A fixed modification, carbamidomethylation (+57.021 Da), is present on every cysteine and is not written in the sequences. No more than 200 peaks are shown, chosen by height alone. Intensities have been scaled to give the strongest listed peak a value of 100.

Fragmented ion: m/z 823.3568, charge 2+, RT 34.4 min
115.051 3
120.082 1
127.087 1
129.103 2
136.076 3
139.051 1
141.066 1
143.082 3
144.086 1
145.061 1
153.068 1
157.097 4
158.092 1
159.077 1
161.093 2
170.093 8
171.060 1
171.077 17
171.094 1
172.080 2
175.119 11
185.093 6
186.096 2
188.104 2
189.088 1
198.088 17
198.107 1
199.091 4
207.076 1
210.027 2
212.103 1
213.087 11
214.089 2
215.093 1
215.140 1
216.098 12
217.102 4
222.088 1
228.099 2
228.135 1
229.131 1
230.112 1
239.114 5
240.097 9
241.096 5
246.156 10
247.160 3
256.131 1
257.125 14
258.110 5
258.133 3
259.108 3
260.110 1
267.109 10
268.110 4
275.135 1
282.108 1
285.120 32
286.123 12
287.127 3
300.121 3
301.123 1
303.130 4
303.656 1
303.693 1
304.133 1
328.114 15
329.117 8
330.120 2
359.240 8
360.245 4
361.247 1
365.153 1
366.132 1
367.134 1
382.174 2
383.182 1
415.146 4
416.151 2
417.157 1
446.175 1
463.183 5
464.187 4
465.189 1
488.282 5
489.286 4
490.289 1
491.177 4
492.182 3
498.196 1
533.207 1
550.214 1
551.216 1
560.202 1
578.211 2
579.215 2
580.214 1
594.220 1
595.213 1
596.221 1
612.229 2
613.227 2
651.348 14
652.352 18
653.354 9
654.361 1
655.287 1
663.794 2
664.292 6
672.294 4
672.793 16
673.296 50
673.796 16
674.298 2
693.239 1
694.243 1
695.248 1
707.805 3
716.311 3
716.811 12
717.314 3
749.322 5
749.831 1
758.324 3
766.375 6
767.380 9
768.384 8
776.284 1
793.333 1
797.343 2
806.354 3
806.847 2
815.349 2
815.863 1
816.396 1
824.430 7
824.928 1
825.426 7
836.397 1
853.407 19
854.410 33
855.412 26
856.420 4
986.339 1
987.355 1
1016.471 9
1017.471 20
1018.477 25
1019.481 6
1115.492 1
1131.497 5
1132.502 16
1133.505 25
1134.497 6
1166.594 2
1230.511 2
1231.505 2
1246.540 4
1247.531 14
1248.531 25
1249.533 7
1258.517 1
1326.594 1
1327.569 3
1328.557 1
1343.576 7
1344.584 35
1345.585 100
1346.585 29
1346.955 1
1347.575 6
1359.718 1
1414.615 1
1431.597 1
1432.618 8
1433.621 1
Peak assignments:
- b2, 115.051
- immonium Y, 136.076
- y1-NH3, 158.092
- y1, 175.119
- a3, 188.104
- b3-H2O, 198.088
- b3-H2O 13C, 199.091
- b3, 216.098
- b3 13C, 217.102
- y2-NH3, 229.131
- y2, 246.156
- y2 13C, 247.160
- a4, 275.135
- SPD-H2O internal, 282.108
- b4-H2O, 285.120
- b4-H2O 13C, 286.123
- b4-H2O 13C2, 287.127
- SPD internal, 300.121
- SPD internal 13C, 301.123
- b4, 303.130
- b4 13C, 304.133
- PDD internal, 328.114
- y3, 359.240
- y3 13C, 360.245
- y3 13C2, 361.247
- DYS internal, 366.132
- b5-H2O, 382.174
- SPDD internal, 415.146
- SPDD internal 13C, 416.151
- SPDD internal 13C2, 417.157
- y4, 488.282
- PDDY internal, 491.177
- PDDYS internal, 578.211
- b7-H2O, 612.229
- y5, 651.348
- y11++, 672.294
- PDDYSD internal, 693.239
- y6, 766.375
- y7, 853.407
- y8, 1016.471
- y9, 1131.497
- y11, 1343.576
Best match: GGTSPDDYSDYEIAR
Conf.: secure, 99%
Mods: none
Mass error: +5.3 ppm
Explained intensity: 24%
Bond coverage: 12 of 14
Measured neutral mass: 1644.699 Da

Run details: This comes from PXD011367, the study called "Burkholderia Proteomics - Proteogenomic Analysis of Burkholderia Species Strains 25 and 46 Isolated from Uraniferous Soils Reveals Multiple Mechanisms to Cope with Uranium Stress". Sample source (organism): Burkholderia sp. H5.7(2011). The sample: strain: SRS-46; genome: SAMN08567954; material: cells; treatment: untreated (no uranium); dose: 0 µM uranium; time: 1 day; medium: 4 M medium with 0.04% yeast extract. Enzymatic digestion was performed using trypsin. The spectra were recorded on Q Exactive.